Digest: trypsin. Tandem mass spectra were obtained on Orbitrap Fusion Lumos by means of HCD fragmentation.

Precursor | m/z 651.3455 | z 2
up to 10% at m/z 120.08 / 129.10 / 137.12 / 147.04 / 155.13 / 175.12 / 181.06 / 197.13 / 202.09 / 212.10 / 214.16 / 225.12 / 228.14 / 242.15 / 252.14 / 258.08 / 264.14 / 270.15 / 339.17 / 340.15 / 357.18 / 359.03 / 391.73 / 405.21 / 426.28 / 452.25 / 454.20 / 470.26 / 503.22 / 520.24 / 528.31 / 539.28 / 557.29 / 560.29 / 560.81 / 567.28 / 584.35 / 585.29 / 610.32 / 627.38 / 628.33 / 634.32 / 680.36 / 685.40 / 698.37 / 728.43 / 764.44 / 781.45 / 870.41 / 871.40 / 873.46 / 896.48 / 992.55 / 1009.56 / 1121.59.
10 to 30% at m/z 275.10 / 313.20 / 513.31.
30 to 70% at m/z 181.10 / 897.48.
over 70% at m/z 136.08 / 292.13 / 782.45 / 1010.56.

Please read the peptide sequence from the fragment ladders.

The uncharged mass of the precursor at m/z 651.3455 (2+) is 1300.676 Da.

y fragments, read from the C-terminus, starting with one water and one proton (19.018):
y1 155.13: +136.11 = K(+8.01)
y3 313.20: +158.07 = a gap that may be A + S, or G + T (this step gives no order)
y4 426.28: +113.08 = L/I
y5 513.31: +87.03 = S
y6 584.35: +71.04 = A
y7 685.40: +101.05 = T
y8 782.45: +97.05 = P
y9 897.48: +115.03 = D
y10 1010.56: +113.08 = L/I
Gap between the last y ion and the whole peptide (MH+): 291.12 = a gap that may be Q + Y (this step gives no order)

We read the b series from the N-terminus, starting from a proton (1.007):
b2 292.13: +291.12 = a gap that may be Q + Y (this step gives no order)
b3 405.21: +113.08 = L/I
b4 520.24: +115.03 = D

Putting the steps together: (291.12 Da)LDPTASL(158.07 Da)K[+8.0142]. This is not a full sequence. Each L may be isoleucine.

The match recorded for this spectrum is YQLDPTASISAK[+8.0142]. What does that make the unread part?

Gap 291.12 -> YQ (291.122)
Gap 158.07 -> SA (158.069)
Peptide mass: 1300.675 Da (calculated).

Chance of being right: 99%
Assignments: y_8 = 782.45, y_10 = 1010.56, b_2 = 292.13, immonium Y = 136.08, y_9 = 897.48, b_2-NH3 = 275.10, y_5 = 513.31, y_3 = 313.20, y_11-NH3 = 1121.59, y_8^2 = 391.73, y_6 = 584.35, y_11-H2O^2 = 560.81, int QLD = 357.18, b_4 = 520.24, b_3 = 405.21, y_8-H2O = 764.44, a_2 = 264.14, y_4 = 426.28, b_4-NH3 = 503.22, y_7 = 685.40, y_1-H2O = 137.12, y_1 = 155.13, int PTASIS = 557.29, y_10-H2O = 992.55, int QL-CO = 214.16, int QL = 242.15, int PTASI = 470.26, int PTA-H2O = 252.14, int PTA = 270.15